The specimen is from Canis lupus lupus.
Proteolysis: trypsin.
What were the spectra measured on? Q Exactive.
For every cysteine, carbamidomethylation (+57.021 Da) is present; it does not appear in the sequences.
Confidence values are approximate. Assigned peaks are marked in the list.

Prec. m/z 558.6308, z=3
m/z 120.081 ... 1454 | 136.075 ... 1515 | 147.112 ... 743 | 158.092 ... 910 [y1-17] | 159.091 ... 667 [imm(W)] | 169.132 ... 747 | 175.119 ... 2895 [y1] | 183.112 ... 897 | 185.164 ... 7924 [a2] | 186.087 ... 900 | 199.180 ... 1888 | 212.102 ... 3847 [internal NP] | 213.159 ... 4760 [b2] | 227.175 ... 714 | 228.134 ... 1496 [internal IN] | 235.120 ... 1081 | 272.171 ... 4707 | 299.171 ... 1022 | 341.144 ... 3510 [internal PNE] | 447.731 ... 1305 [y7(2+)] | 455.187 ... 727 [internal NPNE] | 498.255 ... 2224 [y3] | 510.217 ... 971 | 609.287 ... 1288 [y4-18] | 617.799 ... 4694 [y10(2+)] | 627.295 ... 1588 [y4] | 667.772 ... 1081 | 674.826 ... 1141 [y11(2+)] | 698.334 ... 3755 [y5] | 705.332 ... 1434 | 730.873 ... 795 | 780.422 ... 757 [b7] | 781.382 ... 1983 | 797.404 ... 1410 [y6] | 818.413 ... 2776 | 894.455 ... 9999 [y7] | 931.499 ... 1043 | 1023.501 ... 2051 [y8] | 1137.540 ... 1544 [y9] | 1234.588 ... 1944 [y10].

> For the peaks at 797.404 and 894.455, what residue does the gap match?
A gap of 97.051 fits proline (P), residue mass 97.053.

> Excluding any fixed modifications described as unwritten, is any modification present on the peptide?
Negative.

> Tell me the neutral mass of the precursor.
Multiplying (m/z − 1.00728) by 3 gives a neutral mass of 1672.871 Da.

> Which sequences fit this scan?
IVINPNEPVAEWHR 0.99

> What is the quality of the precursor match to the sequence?
The mass error is +1.2 ppm, as the calculated m/z is 558.6301.

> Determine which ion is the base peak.
The ion at m/z 894.455 is y7, corresponding to the last 7 residues (PVAEWHR), charge 1+.

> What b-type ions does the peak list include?
b2 and b7.